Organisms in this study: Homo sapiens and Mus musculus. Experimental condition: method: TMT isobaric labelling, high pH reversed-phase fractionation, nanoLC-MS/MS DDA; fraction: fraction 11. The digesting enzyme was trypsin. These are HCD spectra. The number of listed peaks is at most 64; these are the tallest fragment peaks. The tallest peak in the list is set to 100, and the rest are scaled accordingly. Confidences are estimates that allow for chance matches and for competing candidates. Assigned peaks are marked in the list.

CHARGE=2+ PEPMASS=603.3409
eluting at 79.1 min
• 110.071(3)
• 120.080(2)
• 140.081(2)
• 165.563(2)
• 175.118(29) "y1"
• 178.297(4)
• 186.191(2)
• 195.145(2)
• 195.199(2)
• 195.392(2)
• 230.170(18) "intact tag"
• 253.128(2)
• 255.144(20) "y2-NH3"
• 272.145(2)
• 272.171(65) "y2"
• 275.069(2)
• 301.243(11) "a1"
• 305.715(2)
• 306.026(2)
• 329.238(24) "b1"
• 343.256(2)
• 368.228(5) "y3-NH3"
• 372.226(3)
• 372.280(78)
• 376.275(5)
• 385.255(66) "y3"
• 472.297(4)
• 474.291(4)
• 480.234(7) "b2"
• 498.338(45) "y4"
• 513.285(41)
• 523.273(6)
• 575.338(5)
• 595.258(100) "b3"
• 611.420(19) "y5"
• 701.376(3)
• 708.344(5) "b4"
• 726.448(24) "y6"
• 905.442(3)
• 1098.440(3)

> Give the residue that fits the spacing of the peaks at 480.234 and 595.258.
The difference is 115.024, which corresponds to aspartate (D), residue mass 115.027.

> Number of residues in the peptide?
8 residues long.

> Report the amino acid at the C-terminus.
Arginine, symbol R.

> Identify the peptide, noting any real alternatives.
[TMT6plex]-VC[Trioxidation]DIILPR (very likely)

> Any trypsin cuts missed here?
Missed sites: 0.